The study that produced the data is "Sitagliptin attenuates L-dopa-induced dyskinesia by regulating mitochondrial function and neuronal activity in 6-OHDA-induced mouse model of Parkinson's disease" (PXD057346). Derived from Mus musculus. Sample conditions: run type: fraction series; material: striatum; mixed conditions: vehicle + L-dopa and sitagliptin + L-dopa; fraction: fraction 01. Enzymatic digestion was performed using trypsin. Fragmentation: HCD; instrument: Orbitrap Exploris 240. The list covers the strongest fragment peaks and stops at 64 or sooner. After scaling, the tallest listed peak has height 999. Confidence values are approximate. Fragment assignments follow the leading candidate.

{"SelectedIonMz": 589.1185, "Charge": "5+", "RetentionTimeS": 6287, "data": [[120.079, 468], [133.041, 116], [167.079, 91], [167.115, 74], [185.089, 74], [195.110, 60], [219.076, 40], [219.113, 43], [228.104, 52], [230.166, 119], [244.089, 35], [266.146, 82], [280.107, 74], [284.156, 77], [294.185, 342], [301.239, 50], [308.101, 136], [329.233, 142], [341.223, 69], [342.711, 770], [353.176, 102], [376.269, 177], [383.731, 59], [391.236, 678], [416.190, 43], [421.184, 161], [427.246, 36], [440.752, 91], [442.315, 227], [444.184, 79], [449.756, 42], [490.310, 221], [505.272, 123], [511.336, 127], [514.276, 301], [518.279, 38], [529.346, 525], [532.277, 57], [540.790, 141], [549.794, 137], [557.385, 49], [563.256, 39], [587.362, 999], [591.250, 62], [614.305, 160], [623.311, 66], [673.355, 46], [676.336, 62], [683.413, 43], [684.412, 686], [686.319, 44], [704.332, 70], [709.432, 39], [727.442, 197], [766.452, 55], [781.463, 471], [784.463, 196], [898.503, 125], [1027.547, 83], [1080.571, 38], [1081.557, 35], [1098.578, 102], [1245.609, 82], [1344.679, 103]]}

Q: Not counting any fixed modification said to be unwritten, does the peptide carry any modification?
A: Yes. To be listed: a TMT 6/10/11-plex tag on the N-terminus, oxidation on M10, carbamidomethylation on C15 and a TMT 6/10/11-plex tag on K23.

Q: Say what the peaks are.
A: [(376.269, "y1"), (490.310, "y2"), (587.362, "y3"), (294.185, "y3++"), (684.412, "y4"), (342.711, "y4++"), (781.463, "y5"), (391.236, "y5++"), (329.233, "b1"), (442.315, "b2"), (529.346, "b3"), (727.442, "b5"), (784.463, "b6"), (898.503, "b7"), (1027.547, "b8"), (1098.578, "b9"), (1245.609, "b10"), (1344.679, "b11"), (511.336, "b3-H2O"), (709.432, "b5-H2O"), (766.452, "b6-H2O"), (1080.571, "b9-H2O"), (1081.557, "b9-NH3"), (301.239, "a1"), (167.079, "internal-SP-H2O"), (167.115, "internal-PP-CO"), (185.089, "internal-SP"), (195.110, "internal-PP"), (219.076, "internal-AM[Oxidation]"), (244.089, "internal-NE"), (266.146, "internal-VPS-H2O"), (280.107, "internal-C[Carbamidomethyl]F-CO"), (284.156, "internal-VPS"), (308.101, "internal-C[Carbamidomethyl]F"), (421.184, "internal-C[Carbamidomethyl]FL"), (444.184, "internal-PSVC[Carbamidomethyl]"), (591.250, "internal-PSVC[Carbamidomethyl]F"), (704.332, "internal-PSVC[Carbamidomethyl]FL"), (120.079, "imm(F)"), (133.041, "imm(C(cam))"), (230.166, "tag ion")]

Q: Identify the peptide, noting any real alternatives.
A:
- [TMT6plex]-VISPTGNEAM[Oxidation]VPSVC[Carbamidomethyl]FLIPPPNK[TMT6plex]: very strong, 99%

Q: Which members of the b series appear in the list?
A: b1, b2, b3, b5, b6, b7, b8, b9, b10 and b11.

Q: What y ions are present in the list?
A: y1, y2, y3, y4 and y5.